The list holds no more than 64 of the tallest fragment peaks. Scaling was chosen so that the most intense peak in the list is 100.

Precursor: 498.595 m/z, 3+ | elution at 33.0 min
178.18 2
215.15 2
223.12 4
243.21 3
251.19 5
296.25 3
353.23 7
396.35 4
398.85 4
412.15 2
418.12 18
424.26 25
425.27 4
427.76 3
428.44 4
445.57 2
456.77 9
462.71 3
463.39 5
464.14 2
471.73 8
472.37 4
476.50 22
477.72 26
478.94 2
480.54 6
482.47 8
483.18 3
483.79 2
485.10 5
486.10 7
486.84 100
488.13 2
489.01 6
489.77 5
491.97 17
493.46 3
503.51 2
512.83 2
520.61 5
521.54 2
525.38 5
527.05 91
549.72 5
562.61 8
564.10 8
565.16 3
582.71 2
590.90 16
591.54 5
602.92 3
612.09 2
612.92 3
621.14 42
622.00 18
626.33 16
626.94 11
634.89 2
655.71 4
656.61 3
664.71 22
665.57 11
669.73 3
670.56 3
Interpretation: YEAQGDKAKQSIR
Reliability: weak, 55%
Matched peaks:
178.18 2 none
215.15 2 none
223.12 4 none
243.21 3 none
251.19 5 none
296.25 3 none
353.23 7 none
396.35 4 none
398.85 4 none
412.15 2 none
418.12 18 none
424.26 25 none
425.27 4 none
427.76 3 none
428.44 4 none
445.57 2 none
456.77 9 none
462.71 3 none
463.39 5 none
464.14 2 none
471.73 8 none
472.37 4 none
476.50 22 none
477.72 26 none
478.94 2 none
480.54 6 none
482.47 8 none
483.18 3 none
483.79 2 none
485.10 5 none
486.10 7 none
486.84 100 none
488.13 2 none
489.01 6 none
489.77 5 none
491.97 17 none
493.46 3 none
503.51 2 none
512.83 2 none
520.61 5 none
521.54 2 none
525.38 5 none
527.05 91 none
549.72 5 none
562.61 8 none
564.10 8 none
565.16 3 none
582.71 2 none
590.90 16 none
591.54 5 none
602.92 3 none
612.09 2 none
612.92 3 none
621.14 42 none
622.00 18 none
626.33 16 none
626.94 11 none
634.89 2 none
655.71 4 none
656.61 3 none
664.71 22 b6
665.57 11 b6 iso1
669.73 3 none
670.56 3 none

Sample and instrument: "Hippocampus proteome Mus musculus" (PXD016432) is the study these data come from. Sample organism: Mus musculus. enzyme=trypsin. Mass spectrometer: Orbitrap Fusion ETD. Fragmentation method: CID. Fragment tolerance: 0.5 m/z.